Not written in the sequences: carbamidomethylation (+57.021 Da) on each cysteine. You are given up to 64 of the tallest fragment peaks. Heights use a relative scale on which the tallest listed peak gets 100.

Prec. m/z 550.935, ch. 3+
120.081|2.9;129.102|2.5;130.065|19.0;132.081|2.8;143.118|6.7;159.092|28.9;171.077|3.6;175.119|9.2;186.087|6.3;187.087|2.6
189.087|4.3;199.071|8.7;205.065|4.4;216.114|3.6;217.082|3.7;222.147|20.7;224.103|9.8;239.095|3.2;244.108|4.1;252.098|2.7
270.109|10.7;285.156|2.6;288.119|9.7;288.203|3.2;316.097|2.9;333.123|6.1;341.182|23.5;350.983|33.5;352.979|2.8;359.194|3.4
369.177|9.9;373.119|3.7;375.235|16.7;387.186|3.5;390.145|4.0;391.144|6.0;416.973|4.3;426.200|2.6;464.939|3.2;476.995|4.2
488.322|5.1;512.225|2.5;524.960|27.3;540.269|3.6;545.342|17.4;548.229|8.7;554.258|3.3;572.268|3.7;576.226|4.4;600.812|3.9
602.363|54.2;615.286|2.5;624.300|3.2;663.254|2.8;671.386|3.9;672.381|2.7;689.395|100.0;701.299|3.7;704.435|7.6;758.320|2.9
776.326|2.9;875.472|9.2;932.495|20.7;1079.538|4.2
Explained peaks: 159.092 is immonium W, 175.119 is y1+, 186.087 is internal GQ, 189.087 is a2+, 199.071 is b2-H2O+, 205.065 is internal M[Oxidation]G, 216.114 is internal GW-CO, 217.082 is b2+, 244.108 is internal GW, 270.109 is b3-H2O+, 285.156 is internal VGQ, 288.119 is b3+, 288.203 is y2+, 333.123 is internal GQM[Oxidation], 359.194 is a4+, 369.177 is b4-H2O+, 375.235 is y3+, 387.186 is b4+, 390.145 is internal GQM[Oxidation]G, 391.144 is internal M[Oxidation]GW, 426.200 is b5-H2O+, 488.322 is y4+, 540.269 is y10++, 545.342 is y5+, 554.258 is b6-H2O+, 572.268 is b6+, 602.363 is y6+, 624.300 is y12-NH3++, 671.386 is y7-H2O+, 689.395 is y7+, 701.299 is b7-H2O+, 758.320 is b8-H2O+, 776.326 is b8+, 875.472 is y8+, 932.495 is y9+, 1079.538 is y10+
Candidates:
  ESAVGQM[Oxidation]GWSGGLSLR (prob. 99%)
PTMs: oxidation on M7
Calculated mass: 1649.7832 Da
Bond coverage: 13 of 15
Protein match: 182 kDa tankyrase-1-binding protein (TNKS1BP1, Q9C0C2)
Precursor neutral mass: 1649.783 Da

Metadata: The origin of the sample is Homo sapiens. Proteins were subjected to digestion with trypsin. Fragmentation by HCD.